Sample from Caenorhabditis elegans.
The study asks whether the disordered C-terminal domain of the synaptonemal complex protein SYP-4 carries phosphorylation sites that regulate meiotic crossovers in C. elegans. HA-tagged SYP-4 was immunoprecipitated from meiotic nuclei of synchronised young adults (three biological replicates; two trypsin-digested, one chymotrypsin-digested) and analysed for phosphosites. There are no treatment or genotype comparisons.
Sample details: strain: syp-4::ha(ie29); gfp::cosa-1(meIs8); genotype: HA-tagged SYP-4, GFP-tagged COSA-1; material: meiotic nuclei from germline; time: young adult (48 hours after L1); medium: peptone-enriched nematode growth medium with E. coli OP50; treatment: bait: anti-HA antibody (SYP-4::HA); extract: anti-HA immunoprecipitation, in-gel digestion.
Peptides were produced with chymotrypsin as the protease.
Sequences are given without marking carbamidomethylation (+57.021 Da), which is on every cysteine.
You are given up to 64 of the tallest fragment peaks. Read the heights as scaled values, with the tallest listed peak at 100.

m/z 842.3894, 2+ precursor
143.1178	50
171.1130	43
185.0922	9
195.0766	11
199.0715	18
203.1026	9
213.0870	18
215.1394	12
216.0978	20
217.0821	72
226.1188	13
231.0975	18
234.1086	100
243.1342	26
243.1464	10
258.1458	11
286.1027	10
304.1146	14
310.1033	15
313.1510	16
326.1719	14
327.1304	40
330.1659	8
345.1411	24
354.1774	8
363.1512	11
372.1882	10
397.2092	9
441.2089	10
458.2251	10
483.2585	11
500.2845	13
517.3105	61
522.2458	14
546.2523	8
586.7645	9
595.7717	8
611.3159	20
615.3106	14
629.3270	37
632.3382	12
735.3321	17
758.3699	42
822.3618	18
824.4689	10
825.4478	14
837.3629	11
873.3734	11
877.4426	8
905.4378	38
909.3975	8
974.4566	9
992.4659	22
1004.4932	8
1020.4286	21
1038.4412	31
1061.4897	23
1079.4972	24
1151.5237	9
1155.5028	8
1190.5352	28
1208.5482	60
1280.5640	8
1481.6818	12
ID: AVSNKEEFSSEIETN
ID confidence: 99%
Formula: C70H110N18O30
Mass error: +0.4 ppm
Explained intensity: 64%
Cleavages seen: 12 of 14
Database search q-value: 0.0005
Neutral mass: 1682.764 Da
Peptide ends: one end was not made by the enzyme
Order taken from the database: A1-V2, T14-N15
Peak annotations:
143.1178	50 a(2)
171.1130	43 b(2)
185.0922	9 ?
195.0766	11 ?
199.0715	18 ?
203.1026	9 ET-CO internal
213.0870	18 ET-H2O internal
215.1394	12 EI-CO internal
216.0978	20 y(2)-H2O
217.0821	72 y(2)-NH3
226.1188	13 ?
231.0975	18 ET internal
234.1086	100 y(2)
243.1342	26 EI internal
243.1464	10 NK internal
258.1458	11 b(3)
286.1027	10 SSE-H2O internal
304.1146	14 SSE internal
310.1033	15 ?
313.1510	16 ?
326.1719	14 ?
327.1304	40 ?
330.1659	8 SEI internal
345.1411	24 y(3)-H2O
354.1774	8 b(4)-H2O
363.1512	11 y(3)
372.1882	10 b(4)
397.2092	9 ?
441.2089	10 ?
458.2251	10 y(4)-H2O
483.2585	11 b(5)-NH3
500.2845	13 b(5)
517.3105	61 ?
522.2458	14 ?
546.2523	8 ?
586.7645	9 ?
595.7717	8 b(11)-H2O^2
611.3159	20 b(6)-H2O
615.3106	14 ?
629.3270	37 b(6)
632.3382	12 ?
735.3321	17 ?
758.3699	42 b(7)
822.3618	18 ?
824.4689	10 ?
825.4478	14 ?
837.3629	11 ?
873.3734	11 ?
877.4426	8 a(8)
905.4378	38 b(8)
909.3975	8 ?
974.4566	9 b(9)-H2O
992.4659	22 b(9)
1004.4932	8 ?
1020.4286	21 ?
1038.4412	31 ?
1061.4897	23 b(10)-H2O
1079.4972	24 b(10)
1151.5237	9 ?
1155.5028	8 ?
1190.5352	28 b(11)-H2O
1208.5482	60 b(11)
1280.5640	8 ?
1481.6818	12 ?